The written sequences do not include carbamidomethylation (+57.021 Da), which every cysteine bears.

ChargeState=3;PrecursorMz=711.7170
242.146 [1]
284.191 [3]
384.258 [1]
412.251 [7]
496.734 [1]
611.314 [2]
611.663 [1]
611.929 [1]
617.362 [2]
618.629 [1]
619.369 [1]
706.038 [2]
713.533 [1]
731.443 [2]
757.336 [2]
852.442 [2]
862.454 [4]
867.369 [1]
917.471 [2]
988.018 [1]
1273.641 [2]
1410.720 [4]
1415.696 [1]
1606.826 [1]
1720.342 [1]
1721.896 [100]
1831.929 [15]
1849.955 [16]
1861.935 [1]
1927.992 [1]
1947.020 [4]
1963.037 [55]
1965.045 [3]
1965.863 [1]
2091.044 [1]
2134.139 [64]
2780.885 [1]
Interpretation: AVLQPTLHPTSEELSIGNVK
ID confidence: very likely
Alternative assignments: none found
Mass error: -8.7 ppm | Bond coverage: 6 of 19 | Measured neutral mass: 2132.129 Da | Cleavage: one end was not made by the enzyme | Residues whose order the peaks leave open: A1-V2, P5-L7, P9-L14, S15-K20
Labelled peaks: 617.362 = y6, 1273.641 = y12, 1410.720 = y13, 1721.896 = y16, 1849.955 = y17, 1963.037 = y18, 284.191 = b3, 412.251 = b4, 1606.826 = y15-H2O, 852.442 = y16-H2O++, 1831.929 = y17-H2O, 384.258 = a4, 706.038 = p-NH3+++, 242.146 = internal LQ

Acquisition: The sample was sourced from Periconia digitata. Conditions of this sample: strain: Y3 (CNCM I-4278); material: mycelium. Digestion: trypsin. The spectra were recorded on timsTOF Pro.